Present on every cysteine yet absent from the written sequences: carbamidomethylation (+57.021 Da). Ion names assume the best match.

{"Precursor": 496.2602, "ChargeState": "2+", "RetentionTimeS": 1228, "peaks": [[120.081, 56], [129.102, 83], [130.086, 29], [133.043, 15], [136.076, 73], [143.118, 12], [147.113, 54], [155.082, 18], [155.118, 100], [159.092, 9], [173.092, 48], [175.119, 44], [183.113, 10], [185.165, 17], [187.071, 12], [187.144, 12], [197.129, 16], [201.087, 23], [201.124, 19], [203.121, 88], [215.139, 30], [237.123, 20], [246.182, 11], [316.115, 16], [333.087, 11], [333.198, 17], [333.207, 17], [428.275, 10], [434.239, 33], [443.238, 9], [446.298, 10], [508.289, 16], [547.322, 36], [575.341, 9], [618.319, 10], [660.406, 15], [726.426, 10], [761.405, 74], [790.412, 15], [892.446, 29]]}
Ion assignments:
129.102: y1-H2O+
130.086: y1-NH3+
147.113: y1+
203.121: a2+
215.139: y4-NH3++
246.182: y2+
316.115: int GEE
446.298: y4+
575.341: y5+
761.405: y7+
892.446: y8+
Best match: VMGEEISVK (prob. 99%)
Theoretical neutral mass: 990.5056 Da; Matched intensity: 38%; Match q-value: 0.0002

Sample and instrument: Cleaved with trypsin. Fragmentation was carried out by HCD, with Q Exactive HF as the instrument.